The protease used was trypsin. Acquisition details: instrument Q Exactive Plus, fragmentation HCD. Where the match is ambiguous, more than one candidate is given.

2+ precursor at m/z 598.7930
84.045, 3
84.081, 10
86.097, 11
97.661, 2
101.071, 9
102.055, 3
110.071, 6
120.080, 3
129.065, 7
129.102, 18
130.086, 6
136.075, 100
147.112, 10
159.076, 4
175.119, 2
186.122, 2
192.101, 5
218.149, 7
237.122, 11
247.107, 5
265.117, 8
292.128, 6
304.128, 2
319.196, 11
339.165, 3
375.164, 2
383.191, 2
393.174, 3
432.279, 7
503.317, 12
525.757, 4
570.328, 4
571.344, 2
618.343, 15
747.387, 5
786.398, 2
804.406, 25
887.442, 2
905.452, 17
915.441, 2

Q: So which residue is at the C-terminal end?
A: K, that is, lysine.

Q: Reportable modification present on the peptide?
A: Yes. Mods: deamidation on N7.

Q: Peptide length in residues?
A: 12 residues in total.

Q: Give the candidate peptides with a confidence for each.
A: GAYTGEN(deam)ALTAK (very high)

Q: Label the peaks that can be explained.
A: {"136.075": "immonium Y", "804.406": "y8", "129.102": "y1-H2O", "905.452": "y9", "618.343": "y6", "503.317": "y5", "319.196": "y3", "86.097": "immonium L/I", "237.122": "internal YT-CO", "84.081": "immonium K-NH3", "147.112": "y1", "101.071": "a2", "265.117": "internal YT", "218.149": "y2", "129.065": "b2", "432.279": "y4", "292.128": "b3", "130.086": "y1-NH3", "247.107": "internal YT-H2O", "747.387": "y7", "525.757": "y10-H2O 2+", "159.076": "internal TG", "393.174": "b4", "102.055": "immonium E", "84.045": "immonium E-H2O", "887.442": "y9-H2O", "786.398": "y8-H2O", "375.164": "b4-H2O"}

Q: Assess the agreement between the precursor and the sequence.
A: Calculated m/z 598.7933 implies an error of -0.5 ppm.

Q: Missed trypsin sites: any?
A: There are none.

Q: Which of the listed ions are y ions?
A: y1, y2, y3, y4, y5, y6, y7, y8 and y9.